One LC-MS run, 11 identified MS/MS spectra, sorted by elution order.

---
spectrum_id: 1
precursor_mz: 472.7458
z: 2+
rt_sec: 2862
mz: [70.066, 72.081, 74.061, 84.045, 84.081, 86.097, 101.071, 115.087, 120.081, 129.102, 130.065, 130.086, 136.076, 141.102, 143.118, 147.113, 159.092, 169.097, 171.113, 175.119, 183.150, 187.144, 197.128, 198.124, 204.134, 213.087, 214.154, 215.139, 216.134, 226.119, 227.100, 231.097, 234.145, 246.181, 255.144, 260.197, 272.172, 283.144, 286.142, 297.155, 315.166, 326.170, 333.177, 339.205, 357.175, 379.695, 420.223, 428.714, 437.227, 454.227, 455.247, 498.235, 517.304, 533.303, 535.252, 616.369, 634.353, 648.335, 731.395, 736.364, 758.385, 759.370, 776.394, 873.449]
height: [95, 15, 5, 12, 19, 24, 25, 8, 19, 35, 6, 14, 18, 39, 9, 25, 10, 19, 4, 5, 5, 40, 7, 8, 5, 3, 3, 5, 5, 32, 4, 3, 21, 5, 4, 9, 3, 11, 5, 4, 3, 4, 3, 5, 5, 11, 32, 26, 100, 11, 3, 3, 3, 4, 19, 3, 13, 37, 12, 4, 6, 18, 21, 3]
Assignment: APQIDWSK, 0.99
Mods: none
Calculated monoisotopic mass: 943.4763 Da
Assigned peaks: y1 = 147.113; y2 = 234.145; y3 = 420.223; y4 = 535.252; y5 = 648.335; y6 = 776.394; y7 = 873.449; y7 2+ = 437.227; b2 = 169.097; b3 = 297.155; y1-H2O = 129.102; y1-NH3 = 130.086; y2-H2O = 216.134; y6-H2O = 758.385; y6-NH3 = 759.370; y6-H2O 2+ = 379.695; y7-NH3 2+ = 428.714; a2 = 141.102; int(PQ-CO) = 198.124; int(PQ) = 226.119; int(PQI) = 339.205; int(QID) = 357.175; int(PQID) = 454.227; immonium P = 70.066; immonium Q-NH3 = 84.045; immonium K-NH3 = 84.081; immonium L/I = 86.097; immonium Q = 101.071; immonium W = 159.092

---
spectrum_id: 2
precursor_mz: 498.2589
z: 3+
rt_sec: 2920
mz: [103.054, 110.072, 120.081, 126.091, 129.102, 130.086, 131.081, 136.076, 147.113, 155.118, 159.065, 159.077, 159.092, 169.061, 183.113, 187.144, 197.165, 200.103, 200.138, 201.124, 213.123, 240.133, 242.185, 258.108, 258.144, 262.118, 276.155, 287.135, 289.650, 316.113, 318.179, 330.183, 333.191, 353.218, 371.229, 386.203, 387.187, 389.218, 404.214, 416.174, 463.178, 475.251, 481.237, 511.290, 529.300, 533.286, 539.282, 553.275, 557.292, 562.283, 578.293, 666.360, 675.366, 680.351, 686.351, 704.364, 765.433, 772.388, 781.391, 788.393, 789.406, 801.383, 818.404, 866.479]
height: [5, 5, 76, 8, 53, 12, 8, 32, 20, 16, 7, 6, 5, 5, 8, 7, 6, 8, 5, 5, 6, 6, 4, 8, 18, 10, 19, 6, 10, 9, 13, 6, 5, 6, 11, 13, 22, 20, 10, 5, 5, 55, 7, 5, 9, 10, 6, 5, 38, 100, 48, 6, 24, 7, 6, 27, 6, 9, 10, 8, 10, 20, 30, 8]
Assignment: KIEGEFNLSAQEK, 0.99
Mods: none
Calculated monoisotopic mass: 1491.7569 Da
Assigned peaks: y1 = 147.113; y2 = 276.155; y3 = 404.214; y4 = 475.251; y5 = 562.283; y6 = 675.366; y7 = 789.406; b2 = 242.185; b3 = 371.229; b5 = 557.292; b6 = 704.364; b7 = 818.404; y1-H2O = 129.102; y1-NH3 = 130.086; y2-H2O = 258.144; y3-H2O = 386.203; y3-NH3 = 387.187; y7-NH3 = 772.388; b3-H2O = 353.218; b5-H2O = 539.282; b6-H2O = 686.351; b7-NH3 = 801.383; a5 = 529.300; int(SA-CO) = 131.081; int(SA) = 159.077; int(LS-H2O) = 183.113; int(AQ) = 200.103; int(LS) = 201.124; int(QE) = 258.108; int(FN) = 262.118; int(SAQ) = 287.135; int(EGE) = 316.113; int(EGEF) = 463.178; immonium F = 120.081

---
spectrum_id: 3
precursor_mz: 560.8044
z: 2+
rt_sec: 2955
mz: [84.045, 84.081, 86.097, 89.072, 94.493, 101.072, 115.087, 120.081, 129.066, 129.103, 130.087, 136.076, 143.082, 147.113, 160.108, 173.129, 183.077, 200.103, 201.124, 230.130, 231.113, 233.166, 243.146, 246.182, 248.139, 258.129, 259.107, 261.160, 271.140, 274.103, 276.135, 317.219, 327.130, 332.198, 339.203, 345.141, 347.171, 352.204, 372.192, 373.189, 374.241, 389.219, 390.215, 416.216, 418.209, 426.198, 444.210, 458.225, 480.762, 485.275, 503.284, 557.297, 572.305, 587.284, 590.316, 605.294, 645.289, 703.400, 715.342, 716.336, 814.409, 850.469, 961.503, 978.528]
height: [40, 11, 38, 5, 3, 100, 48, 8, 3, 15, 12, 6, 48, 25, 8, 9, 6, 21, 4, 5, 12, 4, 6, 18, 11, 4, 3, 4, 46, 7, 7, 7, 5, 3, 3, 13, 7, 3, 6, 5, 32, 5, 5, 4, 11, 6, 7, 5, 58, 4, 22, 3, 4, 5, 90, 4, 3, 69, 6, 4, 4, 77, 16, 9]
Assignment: AAQFLSEGAVK, 0.99
Mods: none
Calculated monoisotopic mass: 1119.5924 Da
Assigned peaks: y1 = 147.113; y2 = 246.182; y3 = 317.219; y4 = 374.241; y5 = 503.284; y6 = 590.316; y7 = 703.400; y7 2+ = 352.204; y8 = 850.469; y9 = 978.528; b2 = 143.082; b3 = 271.140; b4 = 418.209; y1-H2O = 129.103; y1-NH3 = 130.087; y5-H2O = 485.275; y6-H2O = 572.305; y9-NH3 = 961.503; y9-H2O 2+ = 480.762; a2 = 115.087; a3 = 243.146; a4 = 390.215; int(GA) = 129.066; int(LS-CO) = 173.129; int(AQ) = 200.103; int(LS) = 201.124; int(FL-CO) = 233.166; int(QF-CO) = 248.139; int(FL) = 261.160; int(SEG) = 274.103; int(QF) = 276.135; int(SEGA) = 345.141; int(AQF) = 347.171; int(QFL) = 389.219; immonium E-H2O = 84.045; immonium K-NH3 = 84.081; immonium L/I = 86.097; immonium Q = 101.072; immonium F = 120.081

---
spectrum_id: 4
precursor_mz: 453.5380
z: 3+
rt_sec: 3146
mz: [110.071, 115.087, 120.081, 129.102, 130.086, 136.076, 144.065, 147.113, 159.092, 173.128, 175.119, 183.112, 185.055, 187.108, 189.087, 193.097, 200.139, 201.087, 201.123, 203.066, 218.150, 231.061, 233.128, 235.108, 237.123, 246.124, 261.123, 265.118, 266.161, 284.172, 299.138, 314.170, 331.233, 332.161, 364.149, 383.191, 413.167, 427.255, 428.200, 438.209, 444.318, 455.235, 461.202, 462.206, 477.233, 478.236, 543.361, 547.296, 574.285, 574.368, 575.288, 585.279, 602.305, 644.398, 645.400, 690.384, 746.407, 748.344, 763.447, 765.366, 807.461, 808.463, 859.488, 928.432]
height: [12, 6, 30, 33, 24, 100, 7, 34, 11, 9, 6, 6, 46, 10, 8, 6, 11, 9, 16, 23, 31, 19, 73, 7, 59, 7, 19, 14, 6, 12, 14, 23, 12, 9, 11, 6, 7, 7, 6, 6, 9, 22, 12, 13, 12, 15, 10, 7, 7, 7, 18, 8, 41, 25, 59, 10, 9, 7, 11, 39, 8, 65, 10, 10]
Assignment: DDVTYYFGNHK, 0.99
Mods: none
Calculated monoisotopic mass: 1357.5939 Da
Assigned peaks: y1 = 147.113; y2 = 284.172; y4 = 455.235; y5 = 602.305; y6 = 765.366; y6 2+ = 383.191; y7 = 928.432; b2 = 231.061; y1-H2O = 129.102; y1-NH3 = 130.086; y2-H2O = 266.161; y4-NH3 = 438.209; y5-NH3 = 585.279; y6-NH3 = 748.344; b4-H2O = 413.167; a2 = 203.066; immonium H = 110.071; immonium F = 120.081; immonium Y = 136.076

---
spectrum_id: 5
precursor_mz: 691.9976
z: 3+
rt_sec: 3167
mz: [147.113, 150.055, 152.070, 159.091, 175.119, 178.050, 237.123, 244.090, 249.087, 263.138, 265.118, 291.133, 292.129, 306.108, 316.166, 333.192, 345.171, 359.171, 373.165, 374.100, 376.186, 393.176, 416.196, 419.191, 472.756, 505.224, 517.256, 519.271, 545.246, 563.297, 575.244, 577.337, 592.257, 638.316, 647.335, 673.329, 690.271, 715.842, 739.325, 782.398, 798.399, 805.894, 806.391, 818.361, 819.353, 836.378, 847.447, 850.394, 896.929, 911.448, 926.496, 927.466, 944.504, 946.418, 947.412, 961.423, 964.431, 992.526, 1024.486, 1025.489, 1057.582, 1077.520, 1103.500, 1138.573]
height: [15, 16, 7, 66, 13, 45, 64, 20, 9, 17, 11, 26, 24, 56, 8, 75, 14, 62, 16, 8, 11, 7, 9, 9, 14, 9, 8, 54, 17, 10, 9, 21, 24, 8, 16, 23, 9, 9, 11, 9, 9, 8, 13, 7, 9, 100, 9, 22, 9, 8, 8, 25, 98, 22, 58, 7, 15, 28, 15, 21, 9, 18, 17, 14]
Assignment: TYQAYQDM[Oxidation]IPSLKENEK, 0.99
Mods: oxidation on M8
Calculated monoisotopic mass: 2072.9725 Da
Assigned peaks: y1 = 147.113; y5 = 647.335; y7 = 847.447; y8 = 944.504; y8 2+ = 472.756; y9 = 1057.582; y13 2+ = 805.894; b2 = 265.118; b3 = 393.176; b16 2+ = 964.431; y8-H2O = 926.496; y12-NH3 2+ = 715.842; y15-NH3 2+ = 896.929; a2 = 237.123; y13 2+ iso1 = 806.391

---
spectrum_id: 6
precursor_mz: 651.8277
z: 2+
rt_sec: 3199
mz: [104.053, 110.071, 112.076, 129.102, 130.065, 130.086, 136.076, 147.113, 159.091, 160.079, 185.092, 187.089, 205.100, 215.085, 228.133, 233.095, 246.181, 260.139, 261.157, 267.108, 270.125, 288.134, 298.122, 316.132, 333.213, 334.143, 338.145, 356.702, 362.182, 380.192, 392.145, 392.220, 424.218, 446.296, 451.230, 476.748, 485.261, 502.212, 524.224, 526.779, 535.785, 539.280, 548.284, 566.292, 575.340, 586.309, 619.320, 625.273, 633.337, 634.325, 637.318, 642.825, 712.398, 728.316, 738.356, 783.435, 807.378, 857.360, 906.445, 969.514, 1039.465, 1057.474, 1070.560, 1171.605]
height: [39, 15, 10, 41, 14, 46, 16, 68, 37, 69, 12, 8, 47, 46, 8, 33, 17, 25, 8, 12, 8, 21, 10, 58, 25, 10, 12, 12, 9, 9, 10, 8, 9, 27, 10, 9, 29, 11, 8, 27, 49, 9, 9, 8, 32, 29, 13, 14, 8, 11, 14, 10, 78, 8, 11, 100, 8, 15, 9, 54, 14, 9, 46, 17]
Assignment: MTTWAHELSVK, 0.99
Mods: none
Calculated monoisotopic mass: 1301.6438 Da
Assigned peaks: y1 = 147.113; y2 = 246.181; y3 = 333.213; y4 = 446.296; y5 = 575.340; y6 = 712.398; y6 2+ = 356.702; y7 = 783.435; y7 2+ = 392.220; y8 = 969.514; y8 2+ = 485.261; y9 = 1070.560; y9 2+ = 535.785; y10 = 1171.605; y10 2+ = 586.309; b2 = 233.095; b3 = 334.143; b6 = 728.316; b7 = 857.360; b9 = 1057.474; y1-H2O = 129.102; y1-NH3 = 130.086; y8-NH3 2+ = 476.748; y9-H2O 2+ = 526.779; b2-H2O = 215.085; b3-H2O = 316.132; b4-H2O = 502.212; b9-H2O = 1039.465; a2 = 205.100; precursor-H2O 2+ = 642.825; int(TW-CO) = 260.139; int(HE) = 267.108; int(TW-H2O) = 270.125; int(TW) = 288.134; int(AHE) = 338.145; int(HEL-H2O) = 362.182; int(HEL) = 380.192; int(AHEL) = 451.230; int(WAHE) = 524.224; immonium M = 104.053; immonium H = 110.071; immonium W = 159.091

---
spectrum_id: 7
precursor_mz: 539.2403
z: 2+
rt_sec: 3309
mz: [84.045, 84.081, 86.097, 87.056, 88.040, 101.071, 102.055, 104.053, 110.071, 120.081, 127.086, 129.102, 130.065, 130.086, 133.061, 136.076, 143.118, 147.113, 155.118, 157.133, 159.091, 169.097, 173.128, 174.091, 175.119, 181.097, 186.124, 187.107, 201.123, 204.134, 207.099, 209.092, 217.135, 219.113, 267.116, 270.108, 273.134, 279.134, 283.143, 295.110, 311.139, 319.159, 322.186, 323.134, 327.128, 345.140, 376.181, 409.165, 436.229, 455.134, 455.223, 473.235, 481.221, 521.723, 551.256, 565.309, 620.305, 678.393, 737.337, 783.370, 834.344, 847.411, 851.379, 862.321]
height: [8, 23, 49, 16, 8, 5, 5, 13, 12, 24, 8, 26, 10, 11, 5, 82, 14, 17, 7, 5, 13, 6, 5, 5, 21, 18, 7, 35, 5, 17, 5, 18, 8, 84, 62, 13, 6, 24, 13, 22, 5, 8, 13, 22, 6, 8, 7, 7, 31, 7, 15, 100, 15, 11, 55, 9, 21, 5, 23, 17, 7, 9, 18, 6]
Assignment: YMYFPGDGK, 0.99
Mods: none
Calculated monoisotopic mass: 1076.4637 Da
Assigned peaks: y1 = 147.113; y2 = 204.134; y3 = 319.159; y4 = 376.181; y5 = 473.235; y6 = 620.305; y7 = 783.370; b2 = 295.110; y1-H2O = 129.102; y1-NH3 = 130.086; y2-H2O = 186.124; y2-NH3 = 187.107; y5-H2O = 455.223; a2 = 267.116; int(PGD) = 270.108; int(PGDG) = 327.128; immonium K-NH3 = 84.081; immonium D = 88.040; immonium M = 104.053; immonium F = 120.081; immonium Y = 136.076

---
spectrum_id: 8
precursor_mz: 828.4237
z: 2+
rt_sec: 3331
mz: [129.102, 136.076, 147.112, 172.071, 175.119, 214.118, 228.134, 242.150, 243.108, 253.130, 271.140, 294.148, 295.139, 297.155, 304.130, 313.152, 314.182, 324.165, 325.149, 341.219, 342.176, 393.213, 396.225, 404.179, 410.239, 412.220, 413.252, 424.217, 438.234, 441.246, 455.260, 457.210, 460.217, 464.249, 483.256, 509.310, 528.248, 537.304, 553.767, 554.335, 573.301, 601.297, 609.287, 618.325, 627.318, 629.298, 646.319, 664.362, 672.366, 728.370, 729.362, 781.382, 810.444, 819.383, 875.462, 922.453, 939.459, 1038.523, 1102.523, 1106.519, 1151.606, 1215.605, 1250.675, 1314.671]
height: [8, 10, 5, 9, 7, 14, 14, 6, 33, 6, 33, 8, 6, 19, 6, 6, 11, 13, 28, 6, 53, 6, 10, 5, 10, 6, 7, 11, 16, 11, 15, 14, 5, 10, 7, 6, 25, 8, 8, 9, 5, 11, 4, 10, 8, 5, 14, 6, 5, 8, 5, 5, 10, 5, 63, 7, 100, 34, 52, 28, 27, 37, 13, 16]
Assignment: VNGAVLYPNTVAYM[Oxidation]K, 0.98
Mods: oxidation on M14
Calculated monoisotopic mass: 1654.8389 Da
Assigned peaks: y1 = 147.112; y2 = 294.148; y3 = 457.210; y4 = 528.248; y5 = 627.318; y6 = 728.370; y8 = 939.459; y9 = 1102.523; y10 = 1215.605; y11 = 1314.671; b2 = 214.118; b3 = 271.140; b4 = 342.176; b5 = 441.246; y1-H2O = 129.102; y3-CH4SO = 393.213; y4-CH4SO = 464.249; y6-CH4SO = 664.362; y8-CH4SO = 875.462; y9-CH4SO = 1038.523; y10-CH4SO = 1151.606; y11-CH4SO = 1250.675; b3-H2O = 253.130; b4-H2O = 324.165; b4-NH3 = 325.149; b5-NH3 = 424.217; b6-NH3 = 537.304; a4 = 314.182; a5 = 413.252; int(NG) = 172.071; int(GAV) = 228.134; int(NGA) = 243.108; int(PNT-H2O) = 295.139; int(PNT) = 313.152; int(GAVL) = 341.219; int(PNTV) = 412.220; int(PNTVA) = 483.256; int(PNTVAY) = 646.319; immonium Y = 136.076

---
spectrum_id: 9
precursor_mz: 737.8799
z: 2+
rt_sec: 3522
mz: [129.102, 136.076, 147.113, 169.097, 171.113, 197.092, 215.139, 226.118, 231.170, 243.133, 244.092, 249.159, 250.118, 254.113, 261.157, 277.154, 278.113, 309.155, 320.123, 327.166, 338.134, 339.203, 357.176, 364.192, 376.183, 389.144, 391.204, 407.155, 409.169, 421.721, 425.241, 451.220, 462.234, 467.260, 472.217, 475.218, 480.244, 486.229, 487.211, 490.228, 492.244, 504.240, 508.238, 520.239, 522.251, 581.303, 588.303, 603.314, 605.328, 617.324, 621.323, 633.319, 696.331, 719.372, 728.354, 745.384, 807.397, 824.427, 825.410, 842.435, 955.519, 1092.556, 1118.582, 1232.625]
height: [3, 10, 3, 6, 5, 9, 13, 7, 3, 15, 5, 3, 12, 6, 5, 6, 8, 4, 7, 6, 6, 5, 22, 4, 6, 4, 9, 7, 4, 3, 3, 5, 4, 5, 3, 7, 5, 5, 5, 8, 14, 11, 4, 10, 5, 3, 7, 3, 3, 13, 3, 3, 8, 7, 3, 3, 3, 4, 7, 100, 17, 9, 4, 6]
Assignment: LENYLPQLQNDK, 0.99
Mods: none
Calculated monoisotopic mass: 1473.7464 Da
Assigned peaks: y1 = 147.113; y3 = 376.183; y4 = 504.240; y5 = 617.324; y6 = 745.384; y7 = 842.435; y7 2+ = 421.721; y8 = 955.519; y9 = 1118.582; y10 = 1232.625; b2 = 243.133; b3 = 357.176; b4 = 520.239; b5 = 633.319; y1-H2O = 129.102; y4-H2O = 486.229; y4-NH3 = 487.211; y6-NH3 = 728.354; y6-H2O 2+ = 364.192; y7-H2O = 824.427; y7-NH3 = 825.410; a2 = 215.139; a4 = 492.244; a5 = 605.328; int(PQ) = 226.118; int(EN) = 244.092; int(YL-CO) = 249.159; int(NY-CO) = 250.118; int(YL) = 277.154; int(NY) = 278.113; int(LPQ) = 339.203; int(ENY-H2O) = 389.144; int(ENY) = 407.155; int(PQLQ) = 467.260; int(PQLQN) = 581.303; int(PQLQND) = 696.331; immonium Y = 136.076

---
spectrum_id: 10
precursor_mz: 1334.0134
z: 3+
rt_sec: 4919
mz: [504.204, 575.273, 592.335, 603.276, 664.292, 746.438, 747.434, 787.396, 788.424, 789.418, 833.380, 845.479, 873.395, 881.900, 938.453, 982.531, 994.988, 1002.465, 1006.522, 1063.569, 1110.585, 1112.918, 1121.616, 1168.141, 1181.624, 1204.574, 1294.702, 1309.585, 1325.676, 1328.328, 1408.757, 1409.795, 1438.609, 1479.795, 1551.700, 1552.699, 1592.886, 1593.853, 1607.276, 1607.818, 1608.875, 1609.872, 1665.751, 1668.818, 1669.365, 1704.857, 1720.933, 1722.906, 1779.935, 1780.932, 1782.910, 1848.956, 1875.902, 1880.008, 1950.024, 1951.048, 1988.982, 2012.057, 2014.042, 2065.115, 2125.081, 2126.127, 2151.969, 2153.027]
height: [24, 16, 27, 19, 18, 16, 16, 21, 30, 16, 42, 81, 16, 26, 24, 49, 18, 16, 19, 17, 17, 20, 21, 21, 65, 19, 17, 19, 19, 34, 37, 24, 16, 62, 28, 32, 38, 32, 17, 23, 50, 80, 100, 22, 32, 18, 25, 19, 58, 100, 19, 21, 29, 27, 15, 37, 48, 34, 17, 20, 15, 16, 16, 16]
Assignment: ISYNADPNRYDELNPIIYQQIANIAQHGPVSSSLAK, 0.99
Mods: none
Calculated monoisotopic mass: 3999.0126 Da
Assigned peaks: y6 = 592.335; y9 = 845.479; y10 = 982.531; y11 = 1110.585; y12 = 1181.624; y13 = 1294.702; y14 = 1408.757; y15 = 1479.795; y16 = 1592.886; y17 = 1720.933; y18 = 1848.956; y19 = 2012.057; y19 2+ = 1006.522; y22 2+ = 1168.141; b6 = 664.292; b11 = 1309.585; b12 = 1438.609; b13 = 1551.700; b14 = 1665.751; b14 2+ = 833.380; b15 2+ = 881.900; b16 = 1875.902; b16 2+ = 938.453; b17 = 1988.982; b17 2+ = 994.988; b20 2+ = 1204.574; b30 2+ = 1704.857; y16-NH3 2+ = 788.424; b15-NH3 2+ = 873.395; b32-H2O 2+ = 1782.910; precursor-NH3 3+ = 1328.328; b13 iso1 = 1552.699

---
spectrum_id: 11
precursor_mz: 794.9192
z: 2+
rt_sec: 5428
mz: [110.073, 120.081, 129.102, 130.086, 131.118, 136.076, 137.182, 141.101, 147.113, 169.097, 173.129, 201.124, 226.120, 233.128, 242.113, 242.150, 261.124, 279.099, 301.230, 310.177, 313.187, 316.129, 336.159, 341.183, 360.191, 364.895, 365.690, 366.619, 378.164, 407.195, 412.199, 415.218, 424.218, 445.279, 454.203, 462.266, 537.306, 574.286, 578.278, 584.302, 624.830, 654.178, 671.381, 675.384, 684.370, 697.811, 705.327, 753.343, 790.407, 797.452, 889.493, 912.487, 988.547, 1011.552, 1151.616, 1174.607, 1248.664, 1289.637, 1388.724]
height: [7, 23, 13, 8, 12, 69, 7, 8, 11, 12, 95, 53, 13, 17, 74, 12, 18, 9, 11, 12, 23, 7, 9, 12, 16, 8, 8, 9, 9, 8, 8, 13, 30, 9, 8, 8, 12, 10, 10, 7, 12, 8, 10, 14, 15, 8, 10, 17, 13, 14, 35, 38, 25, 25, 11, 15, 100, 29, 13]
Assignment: SIVDYVDLFINYK, 0.99
Mods: none
Calculated monoisotopic mass: 1587.8185 Da
Assigned peaks: y1 = 147.113; y2 = 310.177; y3 = 424.218; y4 = 537.306; y5 = 684.370; y6 = 797.452; y7 = 912.487; y8 = 1011.552; y9 = 1174.607; y10 = 1289.637; y11 = 1388.724; b2 = 201.124; b4 = 415.218; b5 = 578.278; y1-H2O = 129.102; y1-NH3 = 130.086; y3-NH3 = 407.195; a2 = 173.129; int(DY) = 279.099; int(VDY) = 378.164; immonium F = 120.081; immonium Y = 136.076

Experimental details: The sample originates from Segatella baroniae B14. The sample: strain: B14; material: cells; medium: M2-B. The protease here was trypsin. Spectra were recorded on Q Exactive HF using HCD fragmentation.